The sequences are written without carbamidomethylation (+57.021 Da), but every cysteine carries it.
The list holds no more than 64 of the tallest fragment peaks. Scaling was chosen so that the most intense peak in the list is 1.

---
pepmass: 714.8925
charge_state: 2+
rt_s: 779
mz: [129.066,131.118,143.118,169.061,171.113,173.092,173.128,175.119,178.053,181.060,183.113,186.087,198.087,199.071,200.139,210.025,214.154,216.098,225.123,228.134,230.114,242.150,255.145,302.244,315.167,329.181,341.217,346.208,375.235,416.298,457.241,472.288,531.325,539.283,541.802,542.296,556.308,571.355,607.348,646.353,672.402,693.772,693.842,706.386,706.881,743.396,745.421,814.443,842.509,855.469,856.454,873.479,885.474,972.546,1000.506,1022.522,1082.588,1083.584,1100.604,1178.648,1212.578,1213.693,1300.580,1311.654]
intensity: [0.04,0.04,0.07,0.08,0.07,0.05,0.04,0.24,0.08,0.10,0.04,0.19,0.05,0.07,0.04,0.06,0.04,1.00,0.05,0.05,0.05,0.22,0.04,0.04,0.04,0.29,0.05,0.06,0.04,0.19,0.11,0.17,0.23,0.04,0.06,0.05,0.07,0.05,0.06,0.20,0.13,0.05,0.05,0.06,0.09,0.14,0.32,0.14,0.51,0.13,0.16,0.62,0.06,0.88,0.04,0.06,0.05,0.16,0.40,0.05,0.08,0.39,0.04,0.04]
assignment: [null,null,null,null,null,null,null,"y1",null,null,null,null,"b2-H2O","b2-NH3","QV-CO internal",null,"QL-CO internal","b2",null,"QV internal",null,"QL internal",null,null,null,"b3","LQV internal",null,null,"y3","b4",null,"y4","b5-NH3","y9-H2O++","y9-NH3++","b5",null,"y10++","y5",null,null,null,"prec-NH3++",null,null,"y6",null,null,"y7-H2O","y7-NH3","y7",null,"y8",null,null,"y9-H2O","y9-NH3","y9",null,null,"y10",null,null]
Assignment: SQLQVQVDDLKR
Assignment confidence: near certain
Formula: C60H105N19O21
Calculated mass: 1427.7732 Da
Error: -2.0 ppm
Cleavages seen: 9 of 11
Neutral mass: 1427.770 Da

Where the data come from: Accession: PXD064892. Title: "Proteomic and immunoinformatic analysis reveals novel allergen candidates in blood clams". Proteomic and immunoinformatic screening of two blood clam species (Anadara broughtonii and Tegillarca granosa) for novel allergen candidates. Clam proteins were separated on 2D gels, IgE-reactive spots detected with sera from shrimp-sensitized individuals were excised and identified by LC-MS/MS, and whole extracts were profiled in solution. Cleavage enzyme: trypsin. MS/MS acquired on Orbitrap Exploris 240.